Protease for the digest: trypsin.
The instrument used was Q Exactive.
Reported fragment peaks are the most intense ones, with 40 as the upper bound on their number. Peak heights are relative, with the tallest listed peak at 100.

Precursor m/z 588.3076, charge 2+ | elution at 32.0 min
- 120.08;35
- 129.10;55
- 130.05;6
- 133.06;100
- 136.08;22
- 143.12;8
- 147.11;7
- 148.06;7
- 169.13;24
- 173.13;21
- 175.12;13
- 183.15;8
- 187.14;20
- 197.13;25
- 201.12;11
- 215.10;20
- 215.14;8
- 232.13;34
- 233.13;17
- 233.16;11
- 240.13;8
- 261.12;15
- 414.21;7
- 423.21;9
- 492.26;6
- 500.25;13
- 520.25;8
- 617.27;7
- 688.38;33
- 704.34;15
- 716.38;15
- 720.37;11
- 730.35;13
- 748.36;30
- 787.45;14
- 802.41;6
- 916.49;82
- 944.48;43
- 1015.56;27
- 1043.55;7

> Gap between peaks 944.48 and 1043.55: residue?
Between the peaks lies a gap of 99.07, matching valine (V), for which the residue mass is 99.07.

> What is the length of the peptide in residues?
10 residues.

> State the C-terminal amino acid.
N (asparagine).

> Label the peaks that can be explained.
120.08 Imm-F, 133.06 y(1), 201.12 a(2), 215.10 y(2)-17, 232.13 y(2), 414.21 b(7)-18^2, 423.21 b(7)^2, 500.25 b(4), 520.25 DRFT internal, 720.37 a(6), 730.35 b(6)-18, 748.36 b(6), 916.49 a(8), 944.48 b(8), 1015.56 a(9), 1043.55 b(9)

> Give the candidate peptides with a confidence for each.
IDDRFTPVVN
Match confidence: 99%

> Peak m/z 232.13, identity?
The ion y(2) gives the peak at m/z 232.13; it corresponds to the last 2 residues (VN), charge 1+.

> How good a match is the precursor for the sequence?
Compared with the calculated m/z (588.3064), the error amounts to +2.0 ppm.

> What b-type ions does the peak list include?
b4, b6, b7, b8 and b9.

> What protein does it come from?
Elongation factor 3 (CC77DRAFT_1023106, A0A177DEN4, Alternaria alternata), residues 370 to 379 (other genes whose proteins hold it: 1).